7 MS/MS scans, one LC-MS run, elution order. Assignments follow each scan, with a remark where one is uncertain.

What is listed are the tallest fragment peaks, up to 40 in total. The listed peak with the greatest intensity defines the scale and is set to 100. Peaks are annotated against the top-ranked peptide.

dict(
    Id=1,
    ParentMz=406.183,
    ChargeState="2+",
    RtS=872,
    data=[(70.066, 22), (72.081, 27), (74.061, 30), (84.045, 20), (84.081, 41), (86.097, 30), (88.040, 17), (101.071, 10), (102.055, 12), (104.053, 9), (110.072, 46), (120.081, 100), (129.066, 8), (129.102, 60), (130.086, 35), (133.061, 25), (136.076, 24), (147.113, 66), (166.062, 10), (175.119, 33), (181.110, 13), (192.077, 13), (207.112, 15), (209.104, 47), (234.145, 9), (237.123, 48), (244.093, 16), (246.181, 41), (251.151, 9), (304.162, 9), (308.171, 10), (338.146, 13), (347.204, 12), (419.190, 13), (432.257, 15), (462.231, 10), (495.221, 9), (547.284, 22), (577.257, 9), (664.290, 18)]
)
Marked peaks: imm. T (74.061); imm. D (88.040); imm. F (120.081); y1 (175.119); a2 (207.112); y3 (347.204); y4 (462.231); y5 (577.257); y6 (664.290)
Matches:
* FSDDTAR: 0.90

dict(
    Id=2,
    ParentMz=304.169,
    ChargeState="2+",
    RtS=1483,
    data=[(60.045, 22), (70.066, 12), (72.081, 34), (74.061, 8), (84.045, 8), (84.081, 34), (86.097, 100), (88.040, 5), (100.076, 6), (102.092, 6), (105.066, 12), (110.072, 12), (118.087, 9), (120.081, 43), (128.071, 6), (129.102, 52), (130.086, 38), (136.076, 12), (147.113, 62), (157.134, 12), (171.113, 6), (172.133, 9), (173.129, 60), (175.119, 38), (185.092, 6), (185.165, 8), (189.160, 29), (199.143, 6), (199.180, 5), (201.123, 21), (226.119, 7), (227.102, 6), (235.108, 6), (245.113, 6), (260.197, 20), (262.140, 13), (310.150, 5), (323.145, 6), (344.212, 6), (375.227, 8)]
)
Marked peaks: no ion series assigned
Matches: not identified

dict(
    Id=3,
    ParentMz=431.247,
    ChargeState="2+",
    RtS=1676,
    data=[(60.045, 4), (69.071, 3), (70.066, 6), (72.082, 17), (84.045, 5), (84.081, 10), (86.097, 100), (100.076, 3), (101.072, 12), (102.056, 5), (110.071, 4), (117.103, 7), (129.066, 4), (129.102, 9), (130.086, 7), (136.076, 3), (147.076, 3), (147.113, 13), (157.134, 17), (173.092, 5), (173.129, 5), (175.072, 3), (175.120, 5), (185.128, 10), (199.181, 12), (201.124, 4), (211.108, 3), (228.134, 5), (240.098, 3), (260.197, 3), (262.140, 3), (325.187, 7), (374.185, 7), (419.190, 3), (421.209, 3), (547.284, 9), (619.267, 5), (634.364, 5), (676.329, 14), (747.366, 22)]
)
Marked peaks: no ion series assigned
Matches: not identified

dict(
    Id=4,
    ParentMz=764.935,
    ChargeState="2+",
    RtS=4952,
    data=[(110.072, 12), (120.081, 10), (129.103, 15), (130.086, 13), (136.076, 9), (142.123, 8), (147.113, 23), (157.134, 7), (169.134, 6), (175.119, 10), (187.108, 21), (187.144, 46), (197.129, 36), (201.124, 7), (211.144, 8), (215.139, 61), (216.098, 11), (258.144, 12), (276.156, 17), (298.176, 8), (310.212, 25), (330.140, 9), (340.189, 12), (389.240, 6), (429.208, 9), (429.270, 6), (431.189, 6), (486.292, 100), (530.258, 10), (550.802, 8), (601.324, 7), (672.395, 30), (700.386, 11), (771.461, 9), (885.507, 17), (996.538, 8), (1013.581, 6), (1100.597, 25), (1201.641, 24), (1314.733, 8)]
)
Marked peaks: no ion series assigned
Matches: no reliable match

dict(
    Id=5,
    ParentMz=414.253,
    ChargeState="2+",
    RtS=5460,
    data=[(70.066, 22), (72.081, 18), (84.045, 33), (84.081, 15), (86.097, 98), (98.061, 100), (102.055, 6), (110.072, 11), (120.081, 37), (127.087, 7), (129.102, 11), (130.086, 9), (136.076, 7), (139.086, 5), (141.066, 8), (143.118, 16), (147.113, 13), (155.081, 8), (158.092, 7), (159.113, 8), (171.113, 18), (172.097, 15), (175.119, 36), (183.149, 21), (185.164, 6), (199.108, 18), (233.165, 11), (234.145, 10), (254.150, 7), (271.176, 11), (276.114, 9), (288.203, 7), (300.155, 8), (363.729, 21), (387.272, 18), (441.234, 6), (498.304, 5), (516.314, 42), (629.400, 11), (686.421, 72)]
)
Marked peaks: imm. P (70.066); imm. V (72.081); imm. E-H2O (84.045); imm. L/I (86.097); imm. E (102.055); y1-NH3 (158.092); a2 (171.113); y1 (175.119); b2 (199.108); y2-NH3 (271.176); y2 (288.203); a3 (300.155); y6++ (363.729); y3 (387.272); b4 (441.234); y5 (629.400)
Matches:
* TPEIVLR: 0.65
* TPIEVLR: 0.20

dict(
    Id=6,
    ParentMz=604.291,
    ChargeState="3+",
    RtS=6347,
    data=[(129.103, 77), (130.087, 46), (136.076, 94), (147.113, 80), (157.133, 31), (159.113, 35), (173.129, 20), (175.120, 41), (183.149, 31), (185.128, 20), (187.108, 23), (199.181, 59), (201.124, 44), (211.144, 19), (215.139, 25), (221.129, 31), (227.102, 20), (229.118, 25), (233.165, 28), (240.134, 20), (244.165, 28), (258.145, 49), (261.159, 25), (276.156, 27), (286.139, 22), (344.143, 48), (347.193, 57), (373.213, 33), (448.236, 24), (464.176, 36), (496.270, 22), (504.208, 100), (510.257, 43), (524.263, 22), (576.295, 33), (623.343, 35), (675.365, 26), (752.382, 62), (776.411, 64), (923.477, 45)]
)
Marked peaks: no ion series assigned
Matches: unassigned

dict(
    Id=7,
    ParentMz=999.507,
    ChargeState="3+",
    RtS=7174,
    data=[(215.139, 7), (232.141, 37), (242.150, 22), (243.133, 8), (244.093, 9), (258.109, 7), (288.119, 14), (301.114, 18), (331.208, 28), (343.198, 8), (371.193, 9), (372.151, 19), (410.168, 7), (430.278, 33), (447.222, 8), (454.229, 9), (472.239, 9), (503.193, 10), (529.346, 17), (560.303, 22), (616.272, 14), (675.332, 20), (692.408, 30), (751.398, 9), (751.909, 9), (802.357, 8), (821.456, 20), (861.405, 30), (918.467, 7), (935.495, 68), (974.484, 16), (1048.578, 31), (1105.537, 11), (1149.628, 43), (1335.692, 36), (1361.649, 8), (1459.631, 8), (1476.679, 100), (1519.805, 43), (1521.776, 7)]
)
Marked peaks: no ion series assigned
Matches: no peptide assigned

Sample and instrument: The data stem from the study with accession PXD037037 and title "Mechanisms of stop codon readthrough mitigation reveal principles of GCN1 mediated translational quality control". Species in the dataset: Caenorhabditis elegans and Homo sapiens. Digestion protease: trypsin. Fragmentation by HCD; spectra measured on Q Exactive HF.